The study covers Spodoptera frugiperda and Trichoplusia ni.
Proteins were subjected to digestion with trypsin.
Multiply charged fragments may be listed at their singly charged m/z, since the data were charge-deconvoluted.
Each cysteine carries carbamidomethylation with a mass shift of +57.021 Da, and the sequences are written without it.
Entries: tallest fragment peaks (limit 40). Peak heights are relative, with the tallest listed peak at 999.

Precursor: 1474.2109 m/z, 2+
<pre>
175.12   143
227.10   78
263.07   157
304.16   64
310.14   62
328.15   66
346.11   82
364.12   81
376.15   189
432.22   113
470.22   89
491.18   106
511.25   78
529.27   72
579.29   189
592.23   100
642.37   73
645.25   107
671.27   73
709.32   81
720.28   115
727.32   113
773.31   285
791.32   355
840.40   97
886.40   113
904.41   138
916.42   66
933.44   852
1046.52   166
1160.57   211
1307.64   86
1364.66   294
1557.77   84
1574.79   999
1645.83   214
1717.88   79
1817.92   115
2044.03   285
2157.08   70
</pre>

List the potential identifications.
1. DLM[Oxidation]DTAGALPETAAPIGFNLPQEFQER [98%]

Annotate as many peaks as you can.
1574.79: y13, 933.44: y7, 791.32: b8, 1364.66: y11, 2044.03: y18, 773.31: b8-H2O, 1645.83: y14, 1160.57: y9, 579.29: y4, 376.15: b3, 1046.52: y8, 263.07: int M[Oxidation]D, 175.12: y1, 904.41: b9, 1817.92: y16, 720.28: b7, 886.40: b9-H2O, 727.32: b8-CH4SO, 432.22: y3, 645.25: b6-H2O, 491.18: b4, 592.23: b5, 840.40: b9-CH4SO, 470.22: int PETAA, 1307.64: y10, 1557.77: y13-NH3, 346.11: int M[Oxidation]DT-H2O, 364.12: int M[Oxidation]DT, 227.10: int PE, 2157.08: y19, 328.15: int PET, 916.42: y7-NH3, 304.16: y2, 310.14: int PET-H2O

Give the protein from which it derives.
SFRICE_014253 (SFRICE_014253, A0A2H1WBP4, Spodoptera frugiperda), residues 442 to 468; number of other genes with the same peptide: 1.